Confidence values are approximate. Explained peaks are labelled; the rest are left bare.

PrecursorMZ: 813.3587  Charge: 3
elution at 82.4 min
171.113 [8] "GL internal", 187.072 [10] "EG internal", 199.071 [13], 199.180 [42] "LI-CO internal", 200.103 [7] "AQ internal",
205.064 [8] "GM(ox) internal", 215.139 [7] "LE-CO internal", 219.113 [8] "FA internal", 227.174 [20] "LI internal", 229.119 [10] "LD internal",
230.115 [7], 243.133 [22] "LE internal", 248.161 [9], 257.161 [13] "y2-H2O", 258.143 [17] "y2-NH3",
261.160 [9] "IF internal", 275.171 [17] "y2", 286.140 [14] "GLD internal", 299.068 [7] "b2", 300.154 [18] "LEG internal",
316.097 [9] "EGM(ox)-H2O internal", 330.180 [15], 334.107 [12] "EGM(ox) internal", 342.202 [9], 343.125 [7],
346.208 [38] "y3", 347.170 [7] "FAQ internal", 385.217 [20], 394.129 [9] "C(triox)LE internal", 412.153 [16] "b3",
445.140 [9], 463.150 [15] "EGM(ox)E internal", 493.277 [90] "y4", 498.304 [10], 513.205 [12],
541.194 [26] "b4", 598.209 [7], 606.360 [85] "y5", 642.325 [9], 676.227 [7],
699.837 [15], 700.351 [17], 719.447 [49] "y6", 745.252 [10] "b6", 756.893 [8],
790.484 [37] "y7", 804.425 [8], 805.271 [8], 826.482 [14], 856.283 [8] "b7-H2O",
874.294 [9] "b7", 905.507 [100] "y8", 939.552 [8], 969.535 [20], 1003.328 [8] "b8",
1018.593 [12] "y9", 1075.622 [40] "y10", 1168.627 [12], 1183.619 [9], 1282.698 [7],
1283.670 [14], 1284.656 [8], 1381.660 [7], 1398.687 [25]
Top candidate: FC(triox)LEGM(ox)EESGSEGLDALIFAQK (90%)
Monoisotopic mass: 2437.0665 Da; Cleavages seen: 15 of 21; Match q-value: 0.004; Source protein: Cytosolic non-specific dipeptidase (CNDP2, Q3ZC84); Organism: Bos taurus; Observed mass: 2437.054 Da

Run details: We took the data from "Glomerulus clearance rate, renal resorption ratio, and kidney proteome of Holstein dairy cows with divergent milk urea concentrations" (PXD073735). Sample organism: Bos taurus. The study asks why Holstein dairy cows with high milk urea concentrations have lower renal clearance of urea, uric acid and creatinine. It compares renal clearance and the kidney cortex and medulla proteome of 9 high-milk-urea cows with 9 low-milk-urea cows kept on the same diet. The sample: strain: German Holstein; material: kidney cortex and medulla; medium: total mixed ration, 15% crude protein. Digestion protease: trypsin. Instrument | Q Exactive HF.